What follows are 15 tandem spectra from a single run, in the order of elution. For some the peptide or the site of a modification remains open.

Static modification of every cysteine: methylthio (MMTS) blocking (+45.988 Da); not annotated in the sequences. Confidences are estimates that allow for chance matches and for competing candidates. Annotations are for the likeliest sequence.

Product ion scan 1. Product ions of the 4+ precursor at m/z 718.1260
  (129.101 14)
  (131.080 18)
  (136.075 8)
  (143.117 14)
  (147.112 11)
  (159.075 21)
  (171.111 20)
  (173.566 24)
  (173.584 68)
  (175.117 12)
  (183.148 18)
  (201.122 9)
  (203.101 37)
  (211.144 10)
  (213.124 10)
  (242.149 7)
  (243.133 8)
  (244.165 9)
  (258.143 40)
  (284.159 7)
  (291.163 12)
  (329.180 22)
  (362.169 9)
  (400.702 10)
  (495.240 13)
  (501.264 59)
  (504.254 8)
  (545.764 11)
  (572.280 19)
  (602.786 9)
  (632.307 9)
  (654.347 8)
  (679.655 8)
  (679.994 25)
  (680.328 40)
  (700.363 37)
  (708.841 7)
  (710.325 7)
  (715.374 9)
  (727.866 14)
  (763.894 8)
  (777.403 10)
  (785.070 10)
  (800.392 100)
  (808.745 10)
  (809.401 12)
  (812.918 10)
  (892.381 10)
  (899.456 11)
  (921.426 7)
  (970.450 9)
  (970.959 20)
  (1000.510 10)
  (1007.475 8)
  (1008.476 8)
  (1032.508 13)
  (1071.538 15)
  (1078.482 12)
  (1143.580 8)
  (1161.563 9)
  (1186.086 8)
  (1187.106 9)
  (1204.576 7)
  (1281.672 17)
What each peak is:
ion	m/z
y1 +K	147.112
y4 +PQE	501.264
y5 +M	632.307
y7 +PA	800.392
y7++	400.702
y8 +V	899.456
y9 +T	1000.510
y10 +A	1071.538
y12 +PI	1281.672
y23++	1186.086
b2 +SA	159.075
b3 +V	258.143
b4 +A	329.180
y1-H2O	129.101
a2	131.080
int AVA	242.149
Candidate: SAVAVAPTSVHSSVGHTPIATVPAMPQEK, 0.90
Precursor mass error: -1.9 ppm; Protein: Ribosome-binding protein 1 (Rrbp1, Q99PL5); Organism: Mus musculus

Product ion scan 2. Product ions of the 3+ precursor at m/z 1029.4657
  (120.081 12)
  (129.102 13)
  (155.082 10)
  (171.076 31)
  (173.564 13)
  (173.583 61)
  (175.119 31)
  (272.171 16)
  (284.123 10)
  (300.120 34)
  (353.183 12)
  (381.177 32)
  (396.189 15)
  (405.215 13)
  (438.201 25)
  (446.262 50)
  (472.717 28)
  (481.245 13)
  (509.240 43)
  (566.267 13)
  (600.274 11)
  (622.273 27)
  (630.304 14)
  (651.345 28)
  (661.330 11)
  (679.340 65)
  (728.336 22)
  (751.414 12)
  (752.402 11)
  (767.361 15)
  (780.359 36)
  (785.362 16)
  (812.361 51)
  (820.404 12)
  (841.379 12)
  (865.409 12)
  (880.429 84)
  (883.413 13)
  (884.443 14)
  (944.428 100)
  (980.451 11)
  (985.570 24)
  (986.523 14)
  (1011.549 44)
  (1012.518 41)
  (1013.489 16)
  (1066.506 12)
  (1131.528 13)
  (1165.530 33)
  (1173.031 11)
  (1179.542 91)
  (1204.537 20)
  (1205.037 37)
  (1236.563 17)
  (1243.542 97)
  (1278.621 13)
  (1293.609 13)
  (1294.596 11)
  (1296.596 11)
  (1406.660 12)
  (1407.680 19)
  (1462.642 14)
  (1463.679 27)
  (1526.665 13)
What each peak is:
ion	m/z
y1 +R	175.119
y2 +P	272.171
y6	630.304
y10	944.428
y10++	472.717
y13 +P(+15.99)GE	1243.542
y13++	622.273
y16 +PGE	1526.665
y17++ +P	812.361
y25++	1204.537
b8	679.340
b13	1131.528
b14 +F	1278.621
b15 +Q	1406.660
b16 +G	1463.679
b8-H2O	661.330
a8	651.345
int PGE	284.123
int GEP(+15.99)	300.120
int P(+15.99)GPP(+15.99)	381.177
int P(+15.99)GPQ	396.189
int P(+15.99)GPP(+15.99)G	438.201
int P(+15.99)GPP(+15.99)GA	509.240
Imm-F	120.081
y25++ iso1	1205.037
Candidate: GLP(+15.99)GPP(+15.99)GAP(+15.99)GPQGFQGPPGEP(+15.99)GEP(+15.99)GGSGP(+15.99)MGPR, 0.30

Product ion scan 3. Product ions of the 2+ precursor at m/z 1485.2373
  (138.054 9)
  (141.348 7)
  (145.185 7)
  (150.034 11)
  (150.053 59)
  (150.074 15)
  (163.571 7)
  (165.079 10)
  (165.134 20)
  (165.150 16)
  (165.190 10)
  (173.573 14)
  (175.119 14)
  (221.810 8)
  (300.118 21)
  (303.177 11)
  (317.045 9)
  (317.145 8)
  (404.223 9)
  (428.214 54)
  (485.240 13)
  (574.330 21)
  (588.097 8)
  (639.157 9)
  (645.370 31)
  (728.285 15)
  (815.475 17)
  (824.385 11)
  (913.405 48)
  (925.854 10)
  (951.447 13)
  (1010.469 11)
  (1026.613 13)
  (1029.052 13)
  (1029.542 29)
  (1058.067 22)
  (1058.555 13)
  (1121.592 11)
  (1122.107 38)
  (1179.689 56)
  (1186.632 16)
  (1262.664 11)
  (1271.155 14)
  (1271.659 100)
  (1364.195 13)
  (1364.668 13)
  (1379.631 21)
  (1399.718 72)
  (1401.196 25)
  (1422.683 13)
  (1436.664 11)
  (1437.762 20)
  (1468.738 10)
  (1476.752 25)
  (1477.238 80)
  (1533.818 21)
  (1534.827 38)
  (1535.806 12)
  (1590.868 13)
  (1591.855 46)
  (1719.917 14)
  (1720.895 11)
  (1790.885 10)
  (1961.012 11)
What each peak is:
ion	m/z
y1 +R	175.119
y3 +GA	303.177
y4 +T	404.223
y6 +GL	574.330
y7 +A	645.370
y9 +GI	815.475
y13	1179.689
y17	1533.818
y18 +G	1590.868
y23++	1029.052
y25++ +KG	1121.592
y28++ +P(+15.99)GE	1271.155
b8	728.285
b10 +KG	913.405
b11 +P	1010.469
b15	1379.631
b16 +G	1436.664
y28-NH3++	1262.664
precursor-NH3++	1476.752
int P(+15.99)GE	300.118
int P(+15.99)GEK	428.214
int P(+15.99)GEKG	485.240
y17 iso1	1534.827
Candidate: GDAGQP(+15.99)GEKGPP(+15.99)GAQGPP(+15.99)GSPGPLGIAGLTGAR, 0.35

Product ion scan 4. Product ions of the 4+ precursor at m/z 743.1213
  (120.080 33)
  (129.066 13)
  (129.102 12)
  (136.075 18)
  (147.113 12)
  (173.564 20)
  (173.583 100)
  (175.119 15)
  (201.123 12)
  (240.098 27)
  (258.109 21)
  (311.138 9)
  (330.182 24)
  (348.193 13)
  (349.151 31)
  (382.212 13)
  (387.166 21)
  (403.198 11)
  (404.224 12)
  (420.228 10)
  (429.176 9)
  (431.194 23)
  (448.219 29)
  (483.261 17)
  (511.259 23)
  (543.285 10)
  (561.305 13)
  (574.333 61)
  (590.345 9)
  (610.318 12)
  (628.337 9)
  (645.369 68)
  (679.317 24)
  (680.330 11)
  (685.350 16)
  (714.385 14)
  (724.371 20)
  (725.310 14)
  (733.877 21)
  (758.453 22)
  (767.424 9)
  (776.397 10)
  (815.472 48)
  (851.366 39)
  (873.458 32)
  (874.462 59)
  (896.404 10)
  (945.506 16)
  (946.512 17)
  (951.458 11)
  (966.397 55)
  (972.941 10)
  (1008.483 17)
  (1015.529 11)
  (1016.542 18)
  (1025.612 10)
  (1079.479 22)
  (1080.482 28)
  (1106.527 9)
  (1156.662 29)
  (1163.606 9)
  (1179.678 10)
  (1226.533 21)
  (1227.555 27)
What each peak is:
ion	m/z
y1 +R	175.119
y4 +TGA	404.224
y6 +GL	574.333
y7 +A	645.369
y8 +I	758.453
y9 +G	815.472
y11 +PL	1025.612
y13 +PG	1179.678
y13++	590.345
y17++	767.424
b5	429.176
b22++	972.941
b25++ +PLG	1106.527
y7-NH3	628.337
int P(+15.99)GS-H2O	240.098
int P(+15.99)GS	258.109
Candidate: GDAGQP(+15.99)GEKGPP(+15.99)GAQGPP(+15.99)GSPGPLGIAGLTGAR, 0.30

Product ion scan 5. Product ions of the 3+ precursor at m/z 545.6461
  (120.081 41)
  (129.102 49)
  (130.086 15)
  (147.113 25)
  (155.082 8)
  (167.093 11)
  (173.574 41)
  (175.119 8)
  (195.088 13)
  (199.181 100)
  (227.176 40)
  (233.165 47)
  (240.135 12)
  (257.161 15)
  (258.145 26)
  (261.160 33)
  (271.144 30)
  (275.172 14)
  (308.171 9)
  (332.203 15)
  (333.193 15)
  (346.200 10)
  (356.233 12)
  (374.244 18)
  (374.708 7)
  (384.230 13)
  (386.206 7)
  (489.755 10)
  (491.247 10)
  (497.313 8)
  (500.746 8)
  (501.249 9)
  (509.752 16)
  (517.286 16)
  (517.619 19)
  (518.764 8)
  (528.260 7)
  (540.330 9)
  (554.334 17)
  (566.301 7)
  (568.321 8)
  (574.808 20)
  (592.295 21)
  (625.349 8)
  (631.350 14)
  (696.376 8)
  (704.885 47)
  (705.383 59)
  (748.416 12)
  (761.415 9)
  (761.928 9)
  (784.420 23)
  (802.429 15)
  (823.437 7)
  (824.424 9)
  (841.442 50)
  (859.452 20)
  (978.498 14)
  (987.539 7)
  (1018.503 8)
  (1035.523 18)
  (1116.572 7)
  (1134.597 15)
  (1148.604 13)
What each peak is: no ion series assigned
Candidate: no peptide assigned

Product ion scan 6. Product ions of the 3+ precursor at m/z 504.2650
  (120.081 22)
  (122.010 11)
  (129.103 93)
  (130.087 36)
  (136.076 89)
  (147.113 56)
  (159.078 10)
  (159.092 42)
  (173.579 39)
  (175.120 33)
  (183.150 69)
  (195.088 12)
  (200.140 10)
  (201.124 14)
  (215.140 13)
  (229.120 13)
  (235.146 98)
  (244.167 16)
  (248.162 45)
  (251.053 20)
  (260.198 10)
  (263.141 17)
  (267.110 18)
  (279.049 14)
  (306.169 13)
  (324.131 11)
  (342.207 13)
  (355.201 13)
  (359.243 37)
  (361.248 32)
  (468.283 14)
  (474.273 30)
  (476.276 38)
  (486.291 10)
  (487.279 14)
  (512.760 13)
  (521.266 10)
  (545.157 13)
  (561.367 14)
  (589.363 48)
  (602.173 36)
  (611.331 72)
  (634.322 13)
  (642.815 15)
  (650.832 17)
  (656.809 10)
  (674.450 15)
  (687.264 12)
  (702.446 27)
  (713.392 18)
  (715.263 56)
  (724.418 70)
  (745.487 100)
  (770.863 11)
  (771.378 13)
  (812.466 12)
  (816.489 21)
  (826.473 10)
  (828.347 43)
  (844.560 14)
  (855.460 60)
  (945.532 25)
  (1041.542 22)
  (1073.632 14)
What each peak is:
ion	m/z
y1 +R	175.120
y3 +AI	359.243
y4 +D	474.273
y5 +H	611.331
y5++	306.169
y6 +L	724.418
y7 +M	855.460
y8 +W	1041.542
y11++ +TGT	650.832
y8-NH3++	512.760
a2	183.150
int HDA	324.131
Imm-W	159.092
Candidate: PITGTWMLHDAIR, 0.99
Precursor mass error: -2.0 ppm; Protein: Uncharacterized protein (Gm5570, Q3UYE3); Organism: Mus musculus

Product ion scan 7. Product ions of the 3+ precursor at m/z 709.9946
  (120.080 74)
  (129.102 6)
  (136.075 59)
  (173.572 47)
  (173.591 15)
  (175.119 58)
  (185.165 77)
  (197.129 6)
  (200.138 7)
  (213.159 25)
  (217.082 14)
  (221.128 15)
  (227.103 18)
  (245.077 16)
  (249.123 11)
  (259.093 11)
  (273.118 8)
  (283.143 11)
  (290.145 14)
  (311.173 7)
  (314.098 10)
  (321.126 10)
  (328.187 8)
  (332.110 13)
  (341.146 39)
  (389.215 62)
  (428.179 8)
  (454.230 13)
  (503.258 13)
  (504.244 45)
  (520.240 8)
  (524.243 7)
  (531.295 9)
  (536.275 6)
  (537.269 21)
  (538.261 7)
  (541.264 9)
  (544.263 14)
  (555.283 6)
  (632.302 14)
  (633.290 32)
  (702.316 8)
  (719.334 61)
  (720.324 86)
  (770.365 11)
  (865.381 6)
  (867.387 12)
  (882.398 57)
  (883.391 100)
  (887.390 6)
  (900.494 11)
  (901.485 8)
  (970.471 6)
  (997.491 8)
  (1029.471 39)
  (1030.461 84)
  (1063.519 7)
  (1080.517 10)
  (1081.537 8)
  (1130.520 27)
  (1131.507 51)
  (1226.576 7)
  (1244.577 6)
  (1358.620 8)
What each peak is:
ion	m/z
y1 +R	175.119
y2 +D	290.145
y3 +V	389.215
y4 +N(+0.98)	504.244
y5 +E	633.290
y6 +S	720.324
y7 +Y	883.391
y8 +F	1030.461
y9 +T	1131.507
y10 +L	1244.577
y11 +N	1358.620
b2 +LV	213.159
b3 +D	328.187
b5 +ES	544.263
b7 +PE	770.365
b9 +NL	997.491
y2-NH3	273.118
y6-H2O	702.316
y7-H2O	865.381
y10-H2O	1226.576
b8-NH3	867.387
b10-H2O	1080.517
a2	185.165
int ES	217.082
int TF-CO	221.128
int PE	227.103
int DE	245.077
int TF	249.123
int DES-H2O	314.098
int DES	332.110
int PEN	341.146
int SPEN	428.179
int PENL	454.230
int PENLT	555.283
Imm-F	120.080
Imm-Y	136.075
Candidate: LVDESPENLTFYSEN(+0.98)VDR, 0.65 / LVDESPEN(+0.98)LTFYSENVDR, 0.25
The fragments leave the site open.
Protein: Odorant-binding protein 1a (Obp1a, Q9D3H2); Organism: Mus musculus

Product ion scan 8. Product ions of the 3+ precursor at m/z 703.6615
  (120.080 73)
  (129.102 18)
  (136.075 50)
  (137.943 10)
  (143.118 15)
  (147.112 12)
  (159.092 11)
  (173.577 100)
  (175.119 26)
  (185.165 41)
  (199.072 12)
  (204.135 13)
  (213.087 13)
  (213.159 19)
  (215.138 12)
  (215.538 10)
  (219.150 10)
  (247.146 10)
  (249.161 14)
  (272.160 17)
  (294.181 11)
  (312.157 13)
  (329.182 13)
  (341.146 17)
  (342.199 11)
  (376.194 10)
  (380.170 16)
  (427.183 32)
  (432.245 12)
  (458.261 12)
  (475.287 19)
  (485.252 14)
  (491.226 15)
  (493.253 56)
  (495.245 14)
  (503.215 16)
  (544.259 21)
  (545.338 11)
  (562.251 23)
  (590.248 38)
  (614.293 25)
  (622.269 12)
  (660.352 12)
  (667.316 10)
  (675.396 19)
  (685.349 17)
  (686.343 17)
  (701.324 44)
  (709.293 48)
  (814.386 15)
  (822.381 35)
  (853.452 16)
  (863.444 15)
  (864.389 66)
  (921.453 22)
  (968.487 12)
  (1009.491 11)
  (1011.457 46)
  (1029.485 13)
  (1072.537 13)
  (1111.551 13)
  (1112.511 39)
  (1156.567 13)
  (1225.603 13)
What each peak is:
ion	m/z
y1 +R	175.119
y4 +NVD(-18.01)	485.252
y5 +E	614.293
y6 +S	701.324
y7 +Y	864.389
y8 +F	1011.457
y9 +T	1112.511
y10 +L	1225.603
b2 +LV	213.159
b5 +DES	544.259
a2	185.165
int NLT	329.182
int PEN	341.146
Imm-F	120.080
Imm-Y	136.075
Candidate: LVDESPENLTFYSENVD(-18.01)R, 0.85
Precursor mass error: -3.4 ppm; Protein: Odorant-binding protein 1a (Obp1a, Q9D3H2); Organism: Mus musculus

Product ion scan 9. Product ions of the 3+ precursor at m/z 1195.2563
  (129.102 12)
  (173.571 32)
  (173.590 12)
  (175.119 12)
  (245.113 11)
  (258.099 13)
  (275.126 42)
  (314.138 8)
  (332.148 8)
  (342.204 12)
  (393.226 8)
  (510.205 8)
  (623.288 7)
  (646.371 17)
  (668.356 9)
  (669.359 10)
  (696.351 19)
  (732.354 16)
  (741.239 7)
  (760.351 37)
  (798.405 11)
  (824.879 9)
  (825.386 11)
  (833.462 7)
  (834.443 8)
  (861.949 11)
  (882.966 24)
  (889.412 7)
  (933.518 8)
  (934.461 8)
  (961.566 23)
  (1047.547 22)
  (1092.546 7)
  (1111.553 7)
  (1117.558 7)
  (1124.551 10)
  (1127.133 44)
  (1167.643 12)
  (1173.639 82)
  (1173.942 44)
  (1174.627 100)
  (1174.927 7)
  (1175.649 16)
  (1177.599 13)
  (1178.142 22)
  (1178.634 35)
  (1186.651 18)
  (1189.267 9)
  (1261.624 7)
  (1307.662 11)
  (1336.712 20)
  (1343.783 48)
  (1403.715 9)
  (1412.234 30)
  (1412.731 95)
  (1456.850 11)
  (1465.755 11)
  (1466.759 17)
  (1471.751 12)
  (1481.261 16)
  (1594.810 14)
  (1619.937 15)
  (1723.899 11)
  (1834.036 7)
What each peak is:
ion	m/z
y1 +R	175.119
y3 +FA	393.226
y7	833.462
y8 +K	961.566
y10 +PD	1173.639
y11 +Y	1336.712
y12 +E	1465.755
y13 +E	1594.810
y14++ +K	861.949
y24++	1412.234
b4	510.205
b5 +L	623.288
b6 +H	760.351
b9 +PIF	1117.558
b14++	824.879
y24-NH3++	1403.715
y25-H2O++	1471.751
b6-CH4SO	696.351
a6	732.354
precursor-NH3+++	1189.267
b14++ iso1	825.386
y24++ iso1	1412.731
y12 iso1	1466.759
Candidate: FSQM(+15.99)LHPIFEEASDVIKEEYPDKNQVVFAR selected as M+1, 0.90
Protein: Endoplasmic reticulum resident protein 44 (Erp44, Q9D1Q6); Organism: Mus musculus

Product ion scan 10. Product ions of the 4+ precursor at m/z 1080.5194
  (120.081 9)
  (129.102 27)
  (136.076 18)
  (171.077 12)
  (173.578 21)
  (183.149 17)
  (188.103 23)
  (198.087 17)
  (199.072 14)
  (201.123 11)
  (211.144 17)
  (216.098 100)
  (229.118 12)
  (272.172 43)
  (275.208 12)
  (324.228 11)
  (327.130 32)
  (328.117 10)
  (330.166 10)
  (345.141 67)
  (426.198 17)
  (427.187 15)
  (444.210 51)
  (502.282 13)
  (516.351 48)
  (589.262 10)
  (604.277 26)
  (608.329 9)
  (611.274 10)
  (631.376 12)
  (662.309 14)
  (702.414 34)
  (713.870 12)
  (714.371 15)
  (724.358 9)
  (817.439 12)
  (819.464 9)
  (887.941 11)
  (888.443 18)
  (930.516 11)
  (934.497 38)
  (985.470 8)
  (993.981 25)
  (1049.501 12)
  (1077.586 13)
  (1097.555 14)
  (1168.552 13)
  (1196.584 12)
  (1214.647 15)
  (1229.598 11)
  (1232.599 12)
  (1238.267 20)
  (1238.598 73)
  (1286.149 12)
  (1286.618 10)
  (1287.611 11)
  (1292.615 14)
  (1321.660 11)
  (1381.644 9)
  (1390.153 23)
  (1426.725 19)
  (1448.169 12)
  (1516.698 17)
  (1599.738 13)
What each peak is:
ion	m/z
y2 +KK	275.208
y5 +GAL	516.351
y6 +N(+0.98)	631.376
y7 +A	702.414
y8 +D	817.439
y9 +L	930.516
y10 +F	1077.586
y11 +H	1214.647
y13 +PD	1426.725
y13++	713.870
y16++ +SFN	887.941
y18++ +PD	993.981
y33+++	1238.267
y34+++ +Y	1292.615
b2 +NT	216.098
b3 +E	345.141
b4 +V	444.210
b24++	1390.153
y1-H2O	129.102
y18-NH3++	985.470
y19-NH3++	1049.501
y28-NH3++	1599.738
b2-H2O	198.087
b2-NH3	199.072
b3-H2O	327.130
b3-NH3	328.117
b4-H2O	426.198
b4-NH3	427.187
b5-H2O	589.262
b24-NH3++	1381.644
a2	188.103
int PI-CO	183.149
int LS	201.123
int PI	211.144
int EV	229.118
int PIL	324.228
int TEV	330.166
Imm-F	120.081
Imm-Y	136.076
y13++ iso1	714.371
y16++ iso1	888.443
y33+++ iso1	1238.598
Candidate: NTEVYPILSSALHDPQYFEQPDSFNPDHFLDAN(+0.98)GALKK, 0.90
Precursor mass error: -0.2 ppm

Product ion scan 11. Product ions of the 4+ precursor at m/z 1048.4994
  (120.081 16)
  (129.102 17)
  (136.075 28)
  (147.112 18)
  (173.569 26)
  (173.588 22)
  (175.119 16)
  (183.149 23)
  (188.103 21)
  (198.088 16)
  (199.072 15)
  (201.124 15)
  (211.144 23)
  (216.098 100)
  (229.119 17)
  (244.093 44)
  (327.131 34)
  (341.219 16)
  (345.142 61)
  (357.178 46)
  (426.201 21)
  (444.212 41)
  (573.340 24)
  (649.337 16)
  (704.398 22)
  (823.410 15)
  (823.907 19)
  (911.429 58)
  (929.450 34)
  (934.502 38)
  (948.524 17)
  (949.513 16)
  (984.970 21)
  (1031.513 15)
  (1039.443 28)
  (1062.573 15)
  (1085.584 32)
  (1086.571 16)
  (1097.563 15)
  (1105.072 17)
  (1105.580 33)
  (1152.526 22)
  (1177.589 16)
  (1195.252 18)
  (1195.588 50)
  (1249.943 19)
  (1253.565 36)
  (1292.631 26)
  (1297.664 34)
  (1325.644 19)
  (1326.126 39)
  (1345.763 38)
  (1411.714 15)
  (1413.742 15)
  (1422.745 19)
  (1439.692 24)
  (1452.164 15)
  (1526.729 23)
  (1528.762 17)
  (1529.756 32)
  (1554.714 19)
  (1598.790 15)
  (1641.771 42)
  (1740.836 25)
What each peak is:
ion	m/z
y1 +K	147.112
y6	573.340
y9 +FLD	948.524
y10 +H	1085.584
y12 +PD	1297.664
y12++	649.337
y13 +N	1411.714
y15++ +SF	823.410
y17++ +PD	929.450
y32+++	1195.252
y35+++ +EVY	1325.644
b2 +NT	216.098
b3 +E	345.142
b4 +V	444.212
y1-H2O	129.102
y18-NH3++	984.970
b2-H2O	198.088
b2-NH3	199.072
b3-H2O	327.131
b4-H2O	426.201
a2	188.103
Imm-F	120.081
Imm-Y	136.075
y15++ iso1	823.907
y32+++ iso1	1195.588
Candidate: NTEVYPILSSALHDPQYFEQPDSFNPDHFLDANGALK selected as M+1, 0.85

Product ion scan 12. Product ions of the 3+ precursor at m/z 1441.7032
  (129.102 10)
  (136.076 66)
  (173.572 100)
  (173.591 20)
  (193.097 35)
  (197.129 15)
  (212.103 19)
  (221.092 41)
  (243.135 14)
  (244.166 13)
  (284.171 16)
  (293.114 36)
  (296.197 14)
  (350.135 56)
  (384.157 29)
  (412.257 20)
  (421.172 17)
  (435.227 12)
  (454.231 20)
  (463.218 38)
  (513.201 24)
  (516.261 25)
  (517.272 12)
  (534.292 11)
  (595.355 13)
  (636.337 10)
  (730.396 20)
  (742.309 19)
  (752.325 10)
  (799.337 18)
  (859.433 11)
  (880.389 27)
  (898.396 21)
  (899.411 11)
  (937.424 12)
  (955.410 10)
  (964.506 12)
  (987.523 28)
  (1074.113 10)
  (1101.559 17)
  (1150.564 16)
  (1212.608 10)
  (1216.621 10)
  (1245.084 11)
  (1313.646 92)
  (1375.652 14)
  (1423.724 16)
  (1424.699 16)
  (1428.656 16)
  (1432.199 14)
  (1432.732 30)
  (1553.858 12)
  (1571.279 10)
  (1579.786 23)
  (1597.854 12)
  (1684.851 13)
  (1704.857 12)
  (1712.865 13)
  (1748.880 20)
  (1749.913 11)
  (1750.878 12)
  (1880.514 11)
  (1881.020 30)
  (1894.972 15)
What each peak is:
ion	m/z
y2 +HK	284.171
y4 +TM	516.261
y6 +TI	730.396
y7 +E	859.433
y9 +EL	1101.559
y11 +PD	1313.646
y12 +D	1428.656
y19++	1150.564
y23++	1375.652
y24++ +L	1432.199
y27++ +PVV	1579.786
y29++ +PL	1684.851
b2 +GY	221.092
b3 +Y	384.157
b4 +E	513.201
b6 +QT	742.309
b7 +G	799.337
b8 +V	898.396
b9 +G	955.410
y1-H2O	129.102
y27-NH3++	1571.279
y30-NH3++	1704.857
b8-H2O	880.389
b9-H2O	937.424
a2	193.097
int PV	197.129
int EL	243.135
int YE	293.114
int PVV	296.197
int YEQ	421.172
int QLDP	454.231
Imm-Y	136.076
Candidate: GYYEQTGVGPLPVVLFN(+0.98)GMPFEKEQLDPDELETITMHK, 0.55

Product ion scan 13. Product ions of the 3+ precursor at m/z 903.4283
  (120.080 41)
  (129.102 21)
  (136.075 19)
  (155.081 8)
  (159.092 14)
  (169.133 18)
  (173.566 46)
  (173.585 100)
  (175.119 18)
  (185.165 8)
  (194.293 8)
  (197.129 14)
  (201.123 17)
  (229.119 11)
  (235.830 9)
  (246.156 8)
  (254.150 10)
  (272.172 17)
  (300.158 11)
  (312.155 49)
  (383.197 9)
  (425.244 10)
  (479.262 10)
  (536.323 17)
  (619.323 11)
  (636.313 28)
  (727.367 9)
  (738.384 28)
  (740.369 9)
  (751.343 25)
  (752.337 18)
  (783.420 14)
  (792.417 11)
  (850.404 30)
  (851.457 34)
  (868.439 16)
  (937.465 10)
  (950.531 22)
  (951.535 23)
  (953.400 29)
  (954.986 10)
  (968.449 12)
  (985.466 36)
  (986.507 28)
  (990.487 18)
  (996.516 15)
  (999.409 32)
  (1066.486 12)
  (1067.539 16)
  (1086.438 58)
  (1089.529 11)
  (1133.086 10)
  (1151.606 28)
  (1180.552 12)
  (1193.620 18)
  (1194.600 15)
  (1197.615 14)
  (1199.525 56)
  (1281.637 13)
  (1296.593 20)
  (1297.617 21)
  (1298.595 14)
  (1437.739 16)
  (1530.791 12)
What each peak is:
ion	m/z
y1 +R	175.119
y2 +A	246.156
y5 +NFE	636.313
y6 +D	751.343
y7 +V	850.404
y8 +C	999.409
y9 +S	1086.438
y10 +L	1199.525
y11 +V	1298.595
y24++	1297.617
b2 +IS	201.123
b10	985.466
b13 +PVD	1296.593
b10-NH3	968.449
int GLE	300.158
int PVD	312.155
int PVDL	425.244
Imm-F	120.080
Candidate: ISNGGLEEGQPVDLVLSCVDNFEAR selected as M+1, 0.99
Protein: Ubiquitin-like modifier-activating enzyme 5 (Uba5, Q8VE47); Organism: Mus musculus

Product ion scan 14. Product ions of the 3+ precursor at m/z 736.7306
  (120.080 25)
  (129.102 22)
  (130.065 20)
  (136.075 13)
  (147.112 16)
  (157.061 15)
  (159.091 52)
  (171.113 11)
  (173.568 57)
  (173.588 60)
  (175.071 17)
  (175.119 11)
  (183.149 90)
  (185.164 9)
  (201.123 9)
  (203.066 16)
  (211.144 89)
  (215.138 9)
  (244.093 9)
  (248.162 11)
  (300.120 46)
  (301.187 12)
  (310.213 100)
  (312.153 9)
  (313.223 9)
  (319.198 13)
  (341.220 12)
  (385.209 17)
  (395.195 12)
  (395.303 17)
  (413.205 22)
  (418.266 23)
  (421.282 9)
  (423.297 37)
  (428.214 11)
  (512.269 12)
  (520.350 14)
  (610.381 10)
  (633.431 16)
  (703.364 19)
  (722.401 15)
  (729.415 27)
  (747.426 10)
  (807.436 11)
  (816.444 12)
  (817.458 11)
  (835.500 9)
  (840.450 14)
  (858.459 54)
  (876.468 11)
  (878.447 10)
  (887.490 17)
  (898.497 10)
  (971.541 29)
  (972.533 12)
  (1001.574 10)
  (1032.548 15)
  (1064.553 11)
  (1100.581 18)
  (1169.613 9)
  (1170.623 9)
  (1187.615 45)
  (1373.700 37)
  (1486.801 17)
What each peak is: no ion series assigned
Candidate: unknown

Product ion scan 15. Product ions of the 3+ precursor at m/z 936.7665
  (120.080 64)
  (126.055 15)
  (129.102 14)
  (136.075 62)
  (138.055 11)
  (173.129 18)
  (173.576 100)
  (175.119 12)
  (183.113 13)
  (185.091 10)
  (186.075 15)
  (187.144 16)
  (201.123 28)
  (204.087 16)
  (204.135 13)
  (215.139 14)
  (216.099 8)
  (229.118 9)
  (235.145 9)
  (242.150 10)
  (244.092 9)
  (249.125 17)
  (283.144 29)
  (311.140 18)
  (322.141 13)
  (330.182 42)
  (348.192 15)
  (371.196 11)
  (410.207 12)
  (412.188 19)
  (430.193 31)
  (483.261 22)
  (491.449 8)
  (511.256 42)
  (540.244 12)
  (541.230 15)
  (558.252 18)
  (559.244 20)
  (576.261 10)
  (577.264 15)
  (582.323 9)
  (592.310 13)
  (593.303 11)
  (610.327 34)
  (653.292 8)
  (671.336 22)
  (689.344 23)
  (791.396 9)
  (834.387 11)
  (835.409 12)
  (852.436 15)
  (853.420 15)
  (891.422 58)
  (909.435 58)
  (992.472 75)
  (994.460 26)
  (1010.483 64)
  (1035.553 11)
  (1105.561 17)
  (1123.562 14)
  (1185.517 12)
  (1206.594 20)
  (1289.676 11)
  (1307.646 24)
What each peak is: no ion series assigned
Candidate: none found

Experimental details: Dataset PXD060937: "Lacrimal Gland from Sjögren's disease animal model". Material from Mus musculus was analysed. Lacrimal glands lysed in 8 M urea buffer, sonicated; 200 µg protein digested with trypsin/Lys-C on S-Trap; nanoLC (C18, 120 min gradient) on Orbitrap Fusion, DDA top-20 HCD, label-free quantitation. Sample details: material: lacrimal gland; strain: BALB/c; health: healthy control; time: 38 weeks of age; extract: urea lysate, S-Trap tryptic digest. Enzymatic digestion was performed using trypsin. Fragment spectra were generated by HCD and measured on Orbitrap Fusion ETD.